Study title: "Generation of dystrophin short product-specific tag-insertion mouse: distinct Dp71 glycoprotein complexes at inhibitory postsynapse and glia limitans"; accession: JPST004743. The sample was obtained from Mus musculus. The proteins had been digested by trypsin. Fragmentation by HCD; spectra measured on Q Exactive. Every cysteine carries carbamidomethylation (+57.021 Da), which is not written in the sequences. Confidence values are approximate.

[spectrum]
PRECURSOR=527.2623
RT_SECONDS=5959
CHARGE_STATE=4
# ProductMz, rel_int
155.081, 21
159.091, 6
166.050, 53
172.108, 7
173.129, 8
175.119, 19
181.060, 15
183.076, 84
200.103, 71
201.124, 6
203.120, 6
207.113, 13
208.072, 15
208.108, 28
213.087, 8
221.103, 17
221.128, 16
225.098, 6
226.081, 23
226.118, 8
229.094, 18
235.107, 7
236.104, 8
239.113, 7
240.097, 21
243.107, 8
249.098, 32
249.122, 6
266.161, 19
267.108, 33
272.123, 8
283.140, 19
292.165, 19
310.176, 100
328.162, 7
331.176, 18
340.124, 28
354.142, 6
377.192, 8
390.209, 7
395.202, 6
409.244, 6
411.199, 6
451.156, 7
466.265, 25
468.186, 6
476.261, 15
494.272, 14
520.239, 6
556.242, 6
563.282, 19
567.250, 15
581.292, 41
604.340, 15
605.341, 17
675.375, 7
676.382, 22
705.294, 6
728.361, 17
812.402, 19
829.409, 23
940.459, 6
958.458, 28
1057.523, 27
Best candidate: AQQNNVEHKVETFS(fo)GVYK (prob. 0.90)
PTMs: formylation on S14; Bonds covered: 11 of 17; From protein: Small ribosomal subunit protein eS7 (Rps7, P62082); Observed mass: 2105.020 Da; Stretches of unproven order: A1-Q2, V6-K9, Y17-K18
Annotation: 172.108 [a2], 183.076 [b2-NH3], 200.103 [b2], 221.128 [internal TF-CO], 229.094 [internal NN], 239.113 [internal EH-CO], 243.107 [internal QN], 249.098 [internal EH-H2O], 249.122 [internal TF], 266.161 [internal HK], 267.108 [internal EH], 272.123 [internal S(fo)GV], 292.165 [y2-H2O], 310.176 [y2], 328.162 [b3], 377.192 [internal EHK-H2O], 395.202 [internal EHK], 409.244 [y3], 466.265 [y4], 494.272 [internal VEHK], 556.242 [b5], 563.282 [y5-H2O], 581.292 [y5], 728.361 [y6], 829.409 [y7], 958.458 [y8], 1057.523 [y9]